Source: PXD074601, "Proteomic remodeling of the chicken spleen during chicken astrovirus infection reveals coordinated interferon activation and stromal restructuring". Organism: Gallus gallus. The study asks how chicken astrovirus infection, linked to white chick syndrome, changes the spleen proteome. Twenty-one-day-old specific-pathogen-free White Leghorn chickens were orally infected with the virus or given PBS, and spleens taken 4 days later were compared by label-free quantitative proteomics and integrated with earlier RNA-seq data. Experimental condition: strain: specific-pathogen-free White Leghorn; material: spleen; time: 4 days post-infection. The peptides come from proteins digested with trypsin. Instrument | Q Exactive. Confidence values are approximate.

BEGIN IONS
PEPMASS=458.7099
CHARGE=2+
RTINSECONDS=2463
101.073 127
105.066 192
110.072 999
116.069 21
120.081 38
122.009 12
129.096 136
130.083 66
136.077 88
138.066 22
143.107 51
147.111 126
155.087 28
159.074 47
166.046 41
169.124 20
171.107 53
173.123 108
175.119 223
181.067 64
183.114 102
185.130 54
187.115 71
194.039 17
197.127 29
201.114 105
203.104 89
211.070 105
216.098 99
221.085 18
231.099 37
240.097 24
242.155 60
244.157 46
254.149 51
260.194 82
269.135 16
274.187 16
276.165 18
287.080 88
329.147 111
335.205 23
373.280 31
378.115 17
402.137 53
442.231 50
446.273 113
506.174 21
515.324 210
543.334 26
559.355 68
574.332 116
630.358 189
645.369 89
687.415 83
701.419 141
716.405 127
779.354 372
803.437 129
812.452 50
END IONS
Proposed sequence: HC(+45.99)DLQVR
Reliability: fairly high
PTMs: methylthio (MMTS) blocking on C2 | Share of listed intensity explained: 36% | Bond coverage: 5 of 6 | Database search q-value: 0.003 | Source protein: Eukaryotic translation initiation factor 3 subunit A (EIF3A, A0A8V0XE72) | Residues: 477-483 | Measured neutral mass: 915.405 Da
Assigned peaks: 110.07 Imm-H; 175.12 y1+; 274.19 y2+; 378.12 int C(+45.99)DL; 506.17 int C(+45.99)DLQ; 515.32 y4+; 630.36 y5+; 779.35 y6+